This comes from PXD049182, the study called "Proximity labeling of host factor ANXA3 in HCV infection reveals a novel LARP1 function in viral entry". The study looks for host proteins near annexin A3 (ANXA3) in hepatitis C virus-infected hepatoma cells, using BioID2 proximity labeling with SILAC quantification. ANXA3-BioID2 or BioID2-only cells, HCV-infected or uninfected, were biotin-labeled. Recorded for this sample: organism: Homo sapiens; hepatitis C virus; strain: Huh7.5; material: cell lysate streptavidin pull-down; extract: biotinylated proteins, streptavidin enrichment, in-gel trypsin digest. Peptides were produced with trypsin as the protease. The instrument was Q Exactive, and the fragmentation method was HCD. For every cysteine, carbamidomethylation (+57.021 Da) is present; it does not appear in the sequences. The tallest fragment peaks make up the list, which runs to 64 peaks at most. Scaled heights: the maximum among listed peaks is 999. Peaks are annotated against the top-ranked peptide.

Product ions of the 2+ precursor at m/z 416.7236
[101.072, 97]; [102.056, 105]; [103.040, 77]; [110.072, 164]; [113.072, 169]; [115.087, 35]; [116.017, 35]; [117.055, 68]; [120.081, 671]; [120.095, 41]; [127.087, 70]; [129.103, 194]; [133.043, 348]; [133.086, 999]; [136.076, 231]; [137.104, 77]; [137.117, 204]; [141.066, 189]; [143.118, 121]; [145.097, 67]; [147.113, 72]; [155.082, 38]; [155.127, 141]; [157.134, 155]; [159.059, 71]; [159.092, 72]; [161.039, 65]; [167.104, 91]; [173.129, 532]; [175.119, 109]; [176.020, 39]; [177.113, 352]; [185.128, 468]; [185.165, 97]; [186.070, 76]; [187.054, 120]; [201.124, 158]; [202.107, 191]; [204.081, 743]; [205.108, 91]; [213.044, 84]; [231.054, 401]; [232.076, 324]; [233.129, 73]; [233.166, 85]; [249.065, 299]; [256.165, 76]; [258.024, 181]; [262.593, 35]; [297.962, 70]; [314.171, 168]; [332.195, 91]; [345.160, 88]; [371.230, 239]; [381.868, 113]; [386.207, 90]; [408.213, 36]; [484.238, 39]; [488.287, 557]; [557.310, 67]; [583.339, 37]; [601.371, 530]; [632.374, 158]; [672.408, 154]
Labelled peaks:
m/z 120.081: immonium F
m/z 133.043: a1
m/z 185.128: y1
m/z 204.081: a2
m/z 232.076: b2
m/z 332.195: y2
m/z 345.160: b3
m/z 408.213: precursor-17(2+)
m/z 488.287: y4
m/z 601.371: y5
m/z 672.408: y6
Proposed sequence: CALGVFR[Label:13C(6)15N(4)]
Confidence: firm
Modified residues: a heavy SILAC label on R7
Error: +3.1 ppm
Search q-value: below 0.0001
Precursor neutral mass: 831.433 Da
Stretches of unproven order: G4-V5